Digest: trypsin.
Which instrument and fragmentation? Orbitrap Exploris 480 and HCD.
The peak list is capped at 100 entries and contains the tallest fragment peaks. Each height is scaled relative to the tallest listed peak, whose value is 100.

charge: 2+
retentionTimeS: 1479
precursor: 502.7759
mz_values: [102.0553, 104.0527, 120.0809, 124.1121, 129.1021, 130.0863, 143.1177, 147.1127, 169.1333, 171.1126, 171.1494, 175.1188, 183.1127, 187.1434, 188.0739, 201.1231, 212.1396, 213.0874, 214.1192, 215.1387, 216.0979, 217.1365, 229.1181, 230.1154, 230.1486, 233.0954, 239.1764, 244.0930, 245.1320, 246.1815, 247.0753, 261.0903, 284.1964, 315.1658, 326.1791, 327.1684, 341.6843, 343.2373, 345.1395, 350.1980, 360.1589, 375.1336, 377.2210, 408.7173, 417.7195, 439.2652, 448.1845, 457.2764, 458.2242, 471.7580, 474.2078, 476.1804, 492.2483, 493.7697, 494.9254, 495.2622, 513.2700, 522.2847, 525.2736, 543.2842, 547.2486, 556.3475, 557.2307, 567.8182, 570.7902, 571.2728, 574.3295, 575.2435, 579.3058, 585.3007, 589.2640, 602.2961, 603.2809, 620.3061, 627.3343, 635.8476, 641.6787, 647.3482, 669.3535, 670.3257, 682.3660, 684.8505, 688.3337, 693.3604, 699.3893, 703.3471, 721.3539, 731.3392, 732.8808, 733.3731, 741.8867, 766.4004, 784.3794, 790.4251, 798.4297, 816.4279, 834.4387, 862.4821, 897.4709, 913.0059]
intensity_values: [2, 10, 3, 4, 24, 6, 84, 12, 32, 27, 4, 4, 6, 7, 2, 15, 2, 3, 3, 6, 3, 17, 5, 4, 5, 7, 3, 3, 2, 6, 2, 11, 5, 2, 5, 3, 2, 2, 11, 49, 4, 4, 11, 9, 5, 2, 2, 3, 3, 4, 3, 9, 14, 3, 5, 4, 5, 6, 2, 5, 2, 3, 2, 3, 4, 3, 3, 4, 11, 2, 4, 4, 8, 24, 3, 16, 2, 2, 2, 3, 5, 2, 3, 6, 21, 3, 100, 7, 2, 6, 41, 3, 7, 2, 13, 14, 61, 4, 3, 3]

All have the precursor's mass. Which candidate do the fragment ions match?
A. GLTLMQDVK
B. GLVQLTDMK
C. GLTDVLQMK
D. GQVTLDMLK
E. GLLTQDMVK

Pick E, GLLTQDMVK.

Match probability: 99%
Assigned peaks:
104.05 → M immonium
129.10 → y1-H2O
130.09 → y1-NH3
143.12 → a2
147.11 → y1
171.11 → b2
187.14 → int LT-CO
215.14 → int LT
216.10 → int QD-CO
230.12 → int TQ
244.09 → int QD
246.18 → y2
247.08 → int DM
284.20 → b3
345.14 → int TQD
375.13 → int QDM
377.22 → y3
408.72 → y7-H2O(2+)
417.72 → y7(2+)
458.22 → int LTQD
476.18 → int TQDM
492.25 → y4
493.77 → precursor-H2O(2+)
602.30 → y5-H2O
603.28 → y5-NH3
620.31 → y5
703.35 → y6-H2O
721.35 → y6
816.43 → y7-H2O
834.44 → y7